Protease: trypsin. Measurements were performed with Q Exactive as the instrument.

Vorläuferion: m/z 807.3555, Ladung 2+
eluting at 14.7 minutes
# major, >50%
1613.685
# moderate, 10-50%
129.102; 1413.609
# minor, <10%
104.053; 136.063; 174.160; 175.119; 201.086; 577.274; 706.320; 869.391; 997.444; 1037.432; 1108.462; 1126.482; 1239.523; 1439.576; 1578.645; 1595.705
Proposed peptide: AEMREQYEAMAER
Estimated confidence: 99%
Elemental formula: C65H104N20O24S2 | Monoisotopic mass: 1612.6974 Da | Explained intensity: 28% | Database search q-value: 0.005 | Specificity: one end was not made by the enzyme
Fragment assignments: 1413.61 [y11], 175.12 [y1], 1126.48 [y9], 1439.58 [b12], 577.27 [y5], 201.09 [b2], 1108.46 [b9], 1037.43 [b8], 997.44 [y8], 1239.52 [b10], 869.39 [y7], 104.05 [imm. M], 706.32 [y6]